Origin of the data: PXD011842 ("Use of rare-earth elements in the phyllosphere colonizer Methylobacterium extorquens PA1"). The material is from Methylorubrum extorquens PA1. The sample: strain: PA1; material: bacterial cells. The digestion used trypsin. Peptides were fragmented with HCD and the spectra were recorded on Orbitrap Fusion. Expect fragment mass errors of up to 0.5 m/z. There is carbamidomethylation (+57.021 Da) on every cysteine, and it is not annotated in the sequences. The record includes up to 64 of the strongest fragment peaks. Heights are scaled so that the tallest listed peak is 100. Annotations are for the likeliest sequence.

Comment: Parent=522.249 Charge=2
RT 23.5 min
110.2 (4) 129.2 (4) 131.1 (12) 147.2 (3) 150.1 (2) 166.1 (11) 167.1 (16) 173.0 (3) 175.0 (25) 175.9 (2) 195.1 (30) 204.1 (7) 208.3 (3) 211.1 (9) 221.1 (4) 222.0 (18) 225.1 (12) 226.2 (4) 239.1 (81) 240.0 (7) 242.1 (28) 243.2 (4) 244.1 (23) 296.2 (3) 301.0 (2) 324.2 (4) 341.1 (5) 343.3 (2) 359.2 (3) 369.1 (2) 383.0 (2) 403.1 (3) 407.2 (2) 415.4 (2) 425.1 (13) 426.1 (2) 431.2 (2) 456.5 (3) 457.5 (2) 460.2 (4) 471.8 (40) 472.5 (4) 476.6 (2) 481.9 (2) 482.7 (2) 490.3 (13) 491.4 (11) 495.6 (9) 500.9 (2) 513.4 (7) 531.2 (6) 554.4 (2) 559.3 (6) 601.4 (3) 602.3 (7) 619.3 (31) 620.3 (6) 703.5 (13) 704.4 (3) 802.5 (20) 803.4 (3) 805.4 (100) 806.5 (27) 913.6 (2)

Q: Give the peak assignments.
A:
- 805.4: y6
- 239.1: b2
- 471.8: y7++
- 619.3: y5
- 806.5: y6 iso1
- 175.0: y1
- 222.0: b2-NH3
- 425.1: b3
- 490.3: y4
- 211.1: a2
- 602.3: y5-NH3
- 620.3: y5 iso1
- 221.1: b2-H2O
- 407.2: b3-H2O
- 426.1: b3 iso1

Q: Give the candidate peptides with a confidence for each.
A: THWESLDR - 99%

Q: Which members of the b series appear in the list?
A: b2 and b3.